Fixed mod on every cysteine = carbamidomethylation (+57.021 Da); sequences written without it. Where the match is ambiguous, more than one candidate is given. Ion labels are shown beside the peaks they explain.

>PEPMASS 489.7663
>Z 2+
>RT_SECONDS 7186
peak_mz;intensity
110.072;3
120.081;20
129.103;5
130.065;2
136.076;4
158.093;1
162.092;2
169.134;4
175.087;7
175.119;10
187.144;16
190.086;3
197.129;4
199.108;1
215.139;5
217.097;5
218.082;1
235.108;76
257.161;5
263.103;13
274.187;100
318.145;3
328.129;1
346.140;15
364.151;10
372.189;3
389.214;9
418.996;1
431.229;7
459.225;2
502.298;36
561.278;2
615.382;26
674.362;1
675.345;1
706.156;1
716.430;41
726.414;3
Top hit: not identified
Observed mass: 977.518 Da

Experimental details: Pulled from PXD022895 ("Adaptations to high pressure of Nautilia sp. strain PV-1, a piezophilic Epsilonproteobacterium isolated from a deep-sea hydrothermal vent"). Sample: Nautilia sp. PV-1. Recorded for this sample: strain: PV-1; material: cells; genome: NZ_CP026530. For digestion, trypsin was used. These spectra were measured on Q Exactive HF.